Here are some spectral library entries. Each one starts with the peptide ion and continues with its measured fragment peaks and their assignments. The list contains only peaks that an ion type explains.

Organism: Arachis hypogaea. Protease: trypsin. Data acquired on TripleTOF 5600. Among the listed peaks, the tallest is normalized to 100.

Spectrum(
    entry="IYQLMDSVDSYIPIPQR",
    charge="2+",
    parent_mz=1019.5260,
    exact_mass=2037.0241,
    peak_mz=np.array([136.072, 175.118, 249.161, 277.149, 383.201, 400.231, 405.208, 610.360, 723.438, 932.440, 956.531, 973.537, 1088.581, 1187.648, 1274.668, 1389.675, 2038.014]),
    abundance=np.array([18, 17, 16, 12, 15, 61, 39, 100, 7, 8, 8, 15, 48, 7, 21, 14, 27]),
    label=["immonium Y", "y1", "a2", "b2", "y3-17", "y3", "b3", "y5", "y6", "b8-18", "y8-17", "y8", "y9", "y10", "y11", "y12", "precursor"]
)
Match confidence: almost certain

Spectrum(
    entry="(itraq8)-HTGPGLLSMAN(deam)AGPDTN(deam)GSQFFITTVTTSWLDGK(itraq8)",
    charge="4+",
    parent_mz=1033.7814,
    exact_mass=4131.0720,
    peak_mz=np.array([216.096, 414.273, 442.273, 451.326, 508.340, 600.332, 623.368, 736.447, 754.405, 862.941, 867.496, 922.533, 980.581, 1049.593, 1067.603, 1107.033, 1110.602, 1180.647, 1198.670, 1211.641, 1254.111, 1269.695, 1384.736, 1512.770, 1940.967, 2360.105]),
    abundance=np.array([23, 22, 34, 43, 100, 30, 47, 51, 30, 17, 23, 32, 32, 61, 35, 28, 23, 19, 30, 21, 27, 74, 40, 27, 31, 52]),
    label=["int(SQ)", "a1", "b1", "y1", "y2", "b3", "y3", "y4", "b5", "b15^2", "b6", "y5", "b7", "b8-18", "b8", "b20^2", "y7", "b9-18", "b9", "y8", "b22^2", "b10", "b11", "b13", "b17", "b21"]
)
Match confidence: highly likely

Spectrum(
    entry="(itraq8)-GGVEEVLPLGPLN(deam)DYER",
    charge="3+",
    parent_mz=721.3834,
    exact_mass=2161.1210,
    peak_mz=np.array([136.074, 175.118, 362.236, 419.248, 518.325, 647.372, 697.287, 776.397, 875.479, 892.450, 907.420, 964.435, 1077.521, 1174.592]),
    abundance=np.array([68, 37, 41, 31, 48, 52, 17, 100, 38, 20, 38, 34, 24, 17]),
    label=["immonium Y", "y1", "b1", "b2", "b3", "b4", "y5", "b5", "b6", "y16-17^2", "y7", "y8", "y9", "y10"]
)
Match confidence: highly likely